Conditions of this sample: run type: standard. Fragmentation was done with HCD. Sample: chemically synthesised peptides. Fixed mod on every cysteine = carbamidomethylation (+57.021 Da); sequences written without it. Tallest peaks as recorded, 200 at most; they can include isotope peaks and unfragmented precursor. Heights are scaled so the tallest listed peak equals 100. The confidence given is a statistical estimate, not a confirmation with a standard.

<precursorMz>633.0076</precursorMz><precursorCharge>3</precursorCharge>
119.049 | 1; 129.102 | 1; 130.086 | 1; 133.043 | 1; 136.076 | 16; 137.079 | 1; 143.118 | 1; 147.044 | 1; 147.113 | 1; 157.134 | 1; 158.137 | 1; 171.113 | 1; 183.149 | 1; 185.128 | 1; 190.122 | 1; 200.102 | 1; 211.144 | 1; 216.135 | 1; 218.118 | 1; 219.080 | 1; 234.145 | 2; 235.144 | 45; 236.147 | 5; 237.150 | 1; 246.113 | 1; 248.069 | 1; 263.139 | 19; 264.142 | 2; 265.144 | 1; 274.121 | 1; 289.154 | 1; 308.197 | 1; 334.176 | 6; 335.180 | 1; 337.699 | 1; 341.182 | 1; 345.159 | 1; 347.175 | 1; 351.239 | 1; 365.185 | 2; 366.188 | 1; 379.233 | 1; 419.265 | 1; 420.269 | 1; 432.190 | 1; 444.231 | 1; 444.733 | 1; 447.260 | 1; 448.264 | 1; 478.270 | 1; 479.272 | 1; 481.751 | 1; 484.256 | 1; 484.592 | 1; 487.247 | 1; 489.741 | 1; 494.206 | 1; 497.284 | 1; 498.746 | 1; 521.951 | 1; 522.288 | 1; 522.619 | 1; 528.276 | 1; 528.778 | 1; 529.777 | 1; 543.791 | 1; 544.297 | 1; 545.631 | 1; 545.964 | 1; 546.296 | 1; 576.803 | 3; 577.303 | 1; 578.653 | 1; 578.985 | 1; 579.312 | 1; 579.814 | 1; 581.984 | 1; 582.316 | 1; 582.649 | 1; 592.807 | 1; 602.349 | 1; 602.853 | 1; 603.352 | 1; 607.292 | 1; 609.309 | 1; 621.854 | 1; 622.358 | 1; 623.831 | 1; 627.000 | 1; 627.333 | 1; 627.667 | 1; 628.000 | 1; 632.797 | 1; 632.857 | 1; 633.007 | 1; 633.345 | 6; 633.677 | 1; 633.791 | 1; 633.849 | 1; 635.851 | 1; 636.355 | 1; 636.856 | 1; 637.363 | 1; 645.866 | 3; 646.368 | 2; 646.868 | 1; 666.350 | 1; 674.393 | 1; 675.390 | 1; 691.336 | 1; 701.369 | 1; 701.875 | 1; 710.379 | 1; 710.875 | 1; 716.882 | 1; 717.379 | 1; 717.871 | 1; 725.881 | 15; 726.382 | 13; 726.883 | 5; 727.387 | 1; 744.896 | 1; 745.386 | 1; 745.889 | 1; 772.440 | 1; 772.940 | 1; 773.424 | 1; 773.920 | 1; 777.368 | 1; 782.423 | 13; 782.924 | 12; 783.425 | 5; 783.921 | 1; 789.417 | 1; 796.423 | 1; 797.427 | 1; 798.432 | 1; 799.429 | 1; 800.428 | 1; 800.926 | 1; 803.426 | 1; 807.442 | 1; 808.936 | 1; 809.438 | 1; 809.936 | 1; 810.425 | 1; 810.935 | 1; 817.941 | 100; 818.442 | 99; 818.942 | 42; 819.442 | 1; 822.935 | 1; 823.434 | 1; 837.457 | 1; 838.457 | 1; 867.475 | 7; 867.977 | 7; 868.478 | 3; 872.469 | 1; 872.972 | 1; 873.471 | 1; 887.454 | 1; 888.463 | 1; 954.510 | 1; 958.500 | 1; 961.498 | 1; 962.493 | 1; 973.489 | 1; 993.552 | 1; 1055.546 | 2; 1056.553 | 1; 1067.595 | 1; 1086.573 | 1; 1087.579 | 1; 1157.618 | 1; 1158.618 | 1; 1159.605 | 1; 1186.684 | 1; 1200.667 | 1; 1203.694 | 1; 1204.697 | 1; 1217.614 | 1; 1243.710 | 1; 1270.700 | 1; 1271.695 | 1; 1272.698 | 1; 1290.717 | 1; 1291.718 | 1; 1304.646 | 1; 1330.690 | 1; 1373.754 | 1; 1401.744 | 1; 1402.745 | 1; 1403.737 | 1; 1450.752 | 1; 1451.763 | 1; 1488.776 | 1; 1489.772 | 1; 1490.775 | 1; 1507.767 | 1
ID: YVAICSPLRYPVIMSK (firm, 99%)
Theoretical neutral mass: 1896.0001 Da; Bond coverage: 13 of 15; Precursor neutral mass: 1896.001 Da
Fragment matches: 817.941 is y_14^2 | 818.442 is y_14^2 M+1 | 235.144 is a_2 | 818.942 is y_14^2 M+2 | 263.139 is b_2 | 136.076 is immonium Y | 725.881 is y_12^2 | 726.382 is y_12^2 M+1 | 782.423 is y_13^2 | 782.924 is y_13^2 M+1 | 867.977 is y_15^2 M+1 | 867.475 is y_15^2 | 334.176 is b_3 | 236.147 is a_2 M+1 | 783.425 is y_13^2 M+2 | 726.883 is y_12^2 M+2 | 868.478 is y_15^2 M+2 | 645.866 is y_11^2 | 234.145 is y_2 | 365.185 is y_3 | 264.142 is b_2 M+1 | 646.368 is y_11^2 M+1 | 633.007 is p^3 | 157.134 is internal AI-28 | 809.438 is y_14-18^2 M+1 | 808.936 is y_14-18^2 | 335.180 is b_3 M+1 | 419.265 is a_4 | 602.349 is y_10^2 | 137.079 is immonium Y M+1 | 478.270 is y_4 | 211.144 is internal PL | 447.260 is b_4 | 627.333 is p-17^3 | 183.149 is internal PL-28 | 602.853 is y_10^2 M+1 | 627.667 is p-17^3 M+1 | 674.393 is y_6 | 1401.744 is b_12-18 | 1402.745 is b_12-18 M+1 | 147.113 is y_1 | 819.442 is y_14^2 M+3 | 129.102 is y_1-18 | 545.631 is y_14^3 | 185.128 is internal AI | 545.964 is y_14^3 M+1 | 345.159 is internal AIC | 578.653 is y_15^3 | 646.868 is y_11^2 M+2 | 628.000 is p-17^3 M+2 | 809.936 is y_14-18^2 M+2 | 522.288 is y_13^3 M+1 | 366.188 is y_3 M+1 | 216.135 is y_2-18 | 837.457 is y_7 | 578.985 is y_15^3 M+1 | 701.369 is b_12-18^2 | 1203.694 is y_10 | 444.231 is internal VAIC | 521.951 is y_13^3 | 701.875 is b_12-18^2 M+1 | 133.043 is immonium C(cam) | 1290.717 is y_11 | 546.296 is y_14^3 M+2 | 420.269 is a_4 M+1 | 773.424 is y_13-18^2 | 1204.697 is y_10 M+1 | 171.113 is internal VA | 1403.737 is b_12-18 M+2 | 675.390 is y_6 M+1 | 627.000 is p-18^3 | 773.920 is y_13-18^2 M+1 | 237.150 is a_2 M+2 | 603.352 is y_10^2 M+2 | 479.272 is y_4 M+1 | 1450.752 is y_12 | 274.121 is internal IC | 838.457 is y_7 M+1 | 130.086 is y_1-17 | 1291.718 is y_11 M+1 | 432.190 is internal AICS | 448.264 is b_4 M+1 | 716.882 is y_12-18^2 | 993.552 is y_8 | 219.080 is internal MS | 265.144 is b_2 M+2 | 710.875 is b_12^2 M+1 | 783.921 is y_13^2 M+3 | 607.292 is b_5 | 248.069 is internal CS | 522.619 is y_13^3 M+2 | 497.284 is y_8^2 | 143.118 is internal VA-28 | 727.387 is y_12^2 M+3 | 337.699 is y_6^2 | 347.175 is y_3-18 | 710.379 is b_12^2 | 1451.763 is y_12 M+1 | 158.137 is internal AI-28 M+1